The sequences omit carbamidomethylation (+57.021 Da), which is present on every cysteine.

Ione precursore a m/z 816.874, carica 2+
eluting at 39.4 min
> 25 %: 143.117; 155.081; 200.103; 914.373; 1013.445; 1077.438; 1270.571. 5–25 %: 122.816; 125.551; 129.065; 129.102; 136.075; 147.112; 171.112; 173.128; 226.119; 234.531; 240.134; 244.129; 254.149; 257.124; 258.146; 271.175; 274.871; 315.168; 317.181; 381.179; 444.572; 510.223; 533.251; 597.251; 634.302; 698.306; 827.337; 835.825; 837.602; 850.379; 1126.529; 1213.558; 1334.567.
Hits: {"GAAVGSLYSETSESM(ox)K": "near certain"}
Molecular formula: C67H109N17O28S | Intensity explained: 82% | Order taken from the database: G1-A2, G5-L7, S14-M15
Fragment matches: b3 200.103 | y12-CH4SO 1270.571 | y9 1077.438 | y9-CH4SO 1013.445 | y8 914.373 | internal AV-CO 143.117 | y8-CH4SO 850.379 | b2 129.065 | y3 381.179 | y1-H2O 129.102 | y11-CH4SO 1213.558 | y5 597.251 | y3-CH4SO 317.181 | y12 1334.567 | y10-CH4SO 1126.529 | y6 698.306 | imm(Y) 136.075 | internal GSL-H2O 240.134 | y5-CH4SO 533.251 | internal AV 171.112 | y6-CH4SO 634.302 | y4 510.223 | internal GSL 258.146 | internal AVGS 315.168 | y7 827.337 | internal VGS-H2O 226.119 | y1 147.112 | internal VGS 244.129

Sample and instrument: The sample was digested using trypsin. Instrument and fragmentation method: Q Exactive, HCD.